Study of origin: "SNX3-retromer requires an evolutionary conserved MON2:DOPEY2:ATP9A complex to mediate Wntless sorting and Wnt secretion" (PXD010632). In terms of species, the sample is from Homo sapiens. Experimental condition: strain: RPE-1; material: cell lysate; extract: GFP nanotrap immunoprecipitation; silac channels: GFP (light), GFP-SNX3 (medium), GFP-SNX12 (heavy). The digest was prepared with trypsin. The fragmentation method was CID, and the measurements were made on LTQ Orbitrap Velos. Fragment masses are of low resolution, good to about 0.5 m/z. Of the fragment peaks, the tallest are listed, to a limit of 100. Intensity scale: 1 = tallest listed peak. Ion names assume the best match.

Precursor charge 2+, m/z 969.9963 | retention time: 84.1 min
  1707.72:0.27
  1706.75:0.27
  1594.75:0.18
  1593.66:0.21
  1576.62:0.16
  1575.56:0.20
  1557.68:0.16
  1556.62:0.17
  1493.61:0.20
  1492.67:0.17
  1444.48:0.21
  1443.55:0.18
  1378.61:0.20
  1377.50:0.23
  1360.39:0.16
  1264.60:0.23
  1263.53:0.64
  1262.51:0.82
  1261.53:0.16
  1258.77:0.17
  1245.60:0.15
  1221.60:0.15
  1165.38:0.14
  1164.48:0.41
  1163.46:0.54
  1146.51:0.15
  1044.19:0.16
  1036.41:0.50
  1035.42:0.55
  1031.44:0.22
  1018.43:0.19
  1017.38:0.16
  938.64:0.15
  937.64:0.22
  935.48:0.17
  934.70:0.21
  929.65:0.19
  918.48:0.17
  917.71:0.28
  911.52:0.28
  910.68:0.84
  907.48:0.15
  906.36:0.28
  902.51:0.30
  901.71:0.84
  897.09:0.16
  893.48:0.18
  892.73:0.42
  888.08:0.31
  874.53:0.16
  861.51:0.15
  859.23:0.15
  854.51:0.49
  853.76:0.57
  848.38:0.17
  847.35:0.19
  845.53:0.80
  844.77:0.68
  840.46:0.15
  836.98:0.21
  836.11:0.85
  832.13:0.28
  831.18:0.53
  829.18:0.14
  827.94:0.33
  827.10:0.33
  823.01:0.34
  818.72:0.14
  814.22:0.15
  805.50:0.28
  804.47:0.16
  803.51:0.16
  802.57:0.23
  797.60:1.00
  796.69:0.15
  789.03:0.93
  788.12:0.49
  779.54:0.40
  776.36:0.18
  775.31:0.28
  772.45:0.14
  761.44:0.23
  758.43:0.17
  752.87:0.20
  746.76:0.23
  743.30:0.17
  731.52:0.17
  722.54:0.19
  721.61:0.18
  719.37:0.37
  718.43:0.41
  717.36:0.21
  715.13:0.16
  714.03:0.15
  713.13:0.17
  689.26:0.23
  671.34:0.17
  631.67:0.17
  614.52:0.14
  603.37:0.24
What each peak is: y11 = 1221.60, b6 = 603.37, b7 +D = 718.43, b8 +S = 805.50, b9 +T = 906.36, b10 +E = 1035.42, b11 +Q = 1163.46, b12 +V = 1262.51, b13 +D = 1377.50, b14 +D = 1492.67, b15 +T = 1593.66, b16 +I = 1706.75, b10-H2O = 1017.38, b10-NH3 = 1018.43, b11-NH3 = 1146.51, b12-NH3 = 1245.60, b15-H2O = 1575.56, b9 iso1 = 907.48, b11 iso1 = 1164.48, b12 iso1 = 1263.53, b13 iso1 = 1378.61, b15 iso1 = 1594.75, b16 iso1 = 1707.72
Match: K(+4.03)LASQADSTEQVDDTILT
Match probability: 0.99
Chemical formula: C80H131[2H]4N21O34
Calculated mass: 1937.9731 Da
Error: +2.5 ppm
Bonds covered: 11 of 17
Source protein: Stalled ribosome sensor GCN1 (GCN1, Q92616)
Residues: 2654-2671
Organism: Homo sapiens
Measured neutral mass: 1937.978 Da
Residues whose order the peaks leave open: K1-A6, L17-T18